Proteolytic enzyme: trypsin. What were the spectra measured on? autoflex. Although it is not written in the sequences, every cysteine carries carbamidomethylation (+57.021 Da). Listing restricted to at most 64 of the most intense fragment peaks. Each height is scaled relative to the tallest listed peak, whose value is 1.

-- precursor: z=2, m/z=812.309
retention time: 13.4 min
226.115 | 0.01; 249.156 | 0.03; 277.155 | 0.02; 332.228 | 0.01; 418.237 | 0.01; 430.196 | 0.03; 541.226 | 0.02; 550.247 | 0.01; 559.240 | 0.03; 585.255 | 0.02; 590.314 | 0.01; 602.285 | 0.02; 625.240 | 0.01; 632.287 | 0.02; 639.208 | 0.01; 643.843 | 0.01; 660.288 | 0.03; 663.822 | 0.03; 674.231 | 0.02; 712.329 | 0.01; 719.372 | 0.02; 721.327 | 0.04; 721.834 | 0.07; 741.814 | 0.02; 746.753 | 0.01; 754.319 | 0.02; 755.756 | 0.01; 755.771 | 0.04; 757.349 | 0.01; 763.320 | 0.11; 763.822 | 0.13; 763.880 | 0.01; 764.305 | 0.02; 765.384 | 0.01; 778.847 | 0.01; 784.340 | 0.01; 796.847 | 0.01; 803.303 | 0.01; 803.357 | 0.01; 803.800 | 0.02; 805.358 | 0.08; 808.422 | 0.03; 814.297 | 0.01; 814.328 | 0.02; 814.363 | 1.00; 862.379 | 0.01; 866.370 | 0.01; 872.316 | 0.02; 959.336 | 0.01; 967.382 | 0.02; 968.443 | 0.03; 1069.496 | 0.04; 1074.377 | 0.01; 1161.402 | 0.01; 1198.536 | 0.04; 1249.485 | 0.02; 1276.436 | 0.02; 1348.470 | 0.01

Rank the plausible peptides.
LYADSDSGDDS[Phospho]DKR (almost certain)

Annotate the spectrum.
a2 at 249.156; b2 at 277.155; y3 at 418.237; b5 at 550.247; y5-98 at 602.285; y12-98^2+ at 625.240; y12^2+ at 674.231; y13-18^2+ at 746.753; y13^2+ at 755.771; parent-98^2+ at 763.320; parent-98^2+ M+1 at 763.822; parent-18^2+ at 803.303; parent-17^2+ at 803.800; y7 at 872.316; y8 at 959.336; y9 at 1074.377; y10 at 1161.402; y12-98 at 1249.485; y11 at 1276.436

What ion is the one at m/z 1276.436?
The peak at m/z 1276.436 is y11: the last 11 residues (DSDSGDDSDKR), charge 1+.

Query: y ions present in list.
y3, y7, y8, y9, y10, y11, y12 and y13.

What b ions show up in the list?
b2 and b5.

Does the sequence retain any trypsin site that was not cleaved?
Missed sites: 1, after K13.